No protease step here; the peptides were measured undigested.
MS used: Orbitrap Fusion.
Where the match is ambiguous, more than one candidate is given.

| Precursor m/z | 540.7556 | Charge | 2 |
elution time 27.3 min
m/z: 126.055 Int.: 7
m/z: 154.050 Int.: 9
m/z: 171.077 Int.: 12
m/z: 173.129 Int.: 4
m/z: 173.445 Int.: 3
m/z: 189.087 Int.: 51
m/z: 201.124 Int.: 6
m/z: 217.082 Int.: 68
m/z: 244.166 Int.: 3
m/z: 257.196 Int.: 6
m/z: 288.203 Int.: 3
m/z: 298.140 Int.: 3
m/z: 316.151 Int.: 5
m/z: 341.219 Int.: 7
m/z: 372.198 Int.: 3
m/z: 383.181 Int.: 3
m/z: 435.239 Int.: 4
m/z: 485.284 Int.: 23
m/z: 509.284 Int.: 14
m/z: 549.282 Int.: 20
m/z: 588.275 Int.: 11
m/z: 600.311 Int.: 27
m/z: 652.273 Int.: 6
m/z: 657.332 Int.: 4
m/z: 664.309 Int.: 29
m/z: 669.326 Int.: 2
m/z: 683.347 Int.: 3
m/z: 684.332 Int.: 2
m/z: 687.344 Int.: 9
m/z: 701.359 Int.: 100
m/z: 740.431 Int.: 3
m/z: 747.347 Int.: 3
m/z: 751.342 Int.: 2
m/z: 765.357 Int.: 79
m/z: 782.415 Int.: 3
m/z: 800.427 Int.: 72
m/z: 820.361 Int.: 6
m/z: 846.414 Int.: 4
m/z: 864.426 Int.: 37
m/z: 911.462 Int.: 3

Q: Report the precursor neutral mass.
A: 1079.497 Da, which is the difference m/z − 1.00728 multiplied by 2.

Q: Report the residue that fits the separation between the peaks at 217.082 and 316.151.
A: The observed gap, 99.069, agrees with the residue mass of valine (V), 99.068.

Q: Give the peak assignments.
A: 288.203 (y2+ +RI) | 435.239 (y3+ +M[Oxidation]) | 549.282 (y4+ +N) | 664.309 (y5+ +D) | 765.357 (y6+ +T) | 383.181 (y6++) | 864.426 (y7+ +V) | 217.082 (b2+ +SE) | 316.151 (b3+ +V) | 485.284 (y4-CH4SO+) | 600.311 (y5-CH4SO+) | 701.359 (y6-CH4SO+) | 747.347 (y6-H2O+) | 800.427 (y7-CH4SO+) | 846.414 (y7-H2O+) | 298.140 (b3-H2O+) | 189.087 (a2+) | 173.129 (internal VT-CO) | 201.124 (internal VT)

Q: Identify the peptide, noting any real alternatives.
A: SEVTDNM[Oxidation]RI - high

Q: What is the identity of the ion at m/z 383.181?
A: m/z 383.181 = y6++; the last 6 residues (TDNMRI), charge 2+.

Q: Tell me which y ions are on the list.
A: y2, y3, y4, y5, y6 and y7.

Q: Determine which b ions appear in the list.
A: b2 and b3.